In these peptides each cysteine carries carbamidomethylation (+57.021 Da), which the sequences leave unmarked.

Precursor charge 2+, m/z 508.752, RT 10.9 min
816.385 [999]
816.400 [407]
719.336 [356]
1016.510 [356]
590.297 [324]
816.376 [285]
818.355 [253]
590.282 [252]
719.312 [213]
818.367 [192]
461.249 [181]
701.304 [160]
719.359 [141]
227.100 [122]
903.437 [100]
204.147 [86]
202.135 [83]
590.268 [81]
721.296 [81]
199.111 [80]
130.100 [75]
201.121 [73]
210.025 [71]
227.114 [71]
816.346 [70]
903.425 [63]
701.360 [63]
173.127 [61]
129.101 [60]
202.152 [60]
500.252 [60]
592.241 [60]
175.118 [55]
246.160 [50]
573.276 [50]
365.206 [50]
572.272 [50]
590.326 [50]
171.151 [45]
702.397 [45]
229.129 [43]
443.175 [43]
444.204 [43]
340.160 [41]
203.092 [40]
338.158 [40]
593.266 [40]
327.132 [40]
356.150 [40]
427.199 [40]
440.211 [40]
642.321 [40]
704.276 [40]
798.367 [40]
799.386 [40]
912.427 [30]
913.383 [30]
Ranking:
#1 LSPEESQAR (99%)
Formula: C41H69N13O17
Theoretical neutral mass: 1015.4934 Da
Explained intensity: 40%
Taxon: Mus musculus
Measured neutral mass: 1015.489 Da
What each peak is: y1 (175.118); y2 (246.160); y4 (461.249); y5 (590.282); y6 (719.336); y7 (816.385); y8 (903.425); b2 (201.121); y2-NH3 (229.129); y5-H2O (572.272); y7-H2O (798.367); a2 (173.127); precursor (1016.510); int(SPEE) (443.175)

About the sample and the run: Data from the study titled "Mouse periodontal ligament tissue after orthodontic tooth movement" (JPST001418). The biological material was derived from Mus musculus. Sample conditions: strain: C57BL/6J; material: periodontal ligament, distal side (tension); treatment: orthodontic tooth movement (Ni-Ti coil spring, 25 gf); time: 14 days. For digestion, trypsin was used. Which instrument? TripleTOF 5600.